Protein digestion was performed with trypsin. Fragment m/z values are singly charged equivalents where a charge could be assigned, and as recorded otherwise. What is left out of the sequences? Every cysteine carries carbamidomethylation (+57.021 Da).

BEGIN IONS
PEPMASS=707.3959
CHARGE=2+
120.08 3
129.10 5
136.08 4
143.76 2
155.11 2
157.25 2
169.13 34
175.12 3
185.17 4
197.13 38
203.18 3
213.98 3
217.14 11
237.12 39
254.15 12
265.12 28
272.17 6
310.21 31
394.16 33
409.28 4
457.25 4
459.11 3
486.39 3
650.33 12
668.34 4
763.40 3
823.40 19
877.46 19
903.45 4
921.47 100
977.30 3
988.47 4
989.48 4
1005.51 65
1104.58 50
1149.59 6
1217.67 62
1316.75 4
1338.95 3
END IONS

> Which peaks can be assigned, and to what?
175.12 y1 +R
272.17 y2 +P
650.33 y5 +NTY
763.40 y6 +I
877.46 y7 +N
1005.51 y8 +Q
1104.58 y9 +V
1217.67 y10 +L
197.13 b2 +PV
310.21 b3 +L
409.28 b4 +V
169.13 a2
237.12 internal TY-CO
265.12 internal TY
136.08 imm. Y

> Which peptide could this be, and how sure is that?
PVLVQNINTYPR - 0.99